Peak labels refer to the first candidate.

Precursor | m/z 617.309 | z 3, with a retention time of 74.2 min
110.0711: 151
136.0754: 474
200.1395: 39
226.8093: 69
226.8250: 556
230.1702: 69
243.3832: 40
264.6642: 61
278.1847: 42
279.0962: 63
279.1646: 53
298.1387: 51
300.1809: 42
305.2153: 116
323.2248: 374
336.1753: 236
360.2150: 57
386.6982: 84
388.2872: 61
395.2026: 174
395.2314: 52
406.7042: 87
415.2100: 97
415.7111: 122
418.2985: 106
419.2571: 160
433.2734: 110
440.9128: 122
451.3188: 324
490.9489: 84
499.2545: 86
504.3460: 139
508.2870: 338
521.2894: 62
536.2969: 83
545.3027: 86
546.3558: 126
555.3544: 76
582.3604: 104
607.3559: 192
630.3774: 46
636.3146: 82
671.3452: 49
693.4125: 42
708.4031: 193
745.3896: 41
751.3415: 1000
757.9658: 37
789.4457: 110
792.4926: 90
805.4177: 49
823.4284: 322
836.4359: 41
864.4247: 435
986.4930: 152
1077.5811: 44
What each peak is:
mz,ion
395.2026,y3 +GYR
508.2870,y4 +I
607.3559,y5 +V
708.4031,y6 +T
823.4284,y7 +D
986.4930,y8 +Y
521.2894,b2 +[TMTpro]-TD
636.3146,b3 +D
751.3415,b4 +D
864.4247,b5 +L
805.4177,y7-H2O
836.4359,a5
279.0962,internal YD
136.0754,Imm-Y
305.2153,cleaved tag
Ranked matches:
  [TMTpro]-TDDDLYDTVIGYR: confident
Theoretical neutral mass: 1848.9066 Da
Intensity explained: 46%

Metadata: The peptides come from proteins digested with trypsin. The experiment used Orbitrap Fusion Lumos as its mass spectrometer.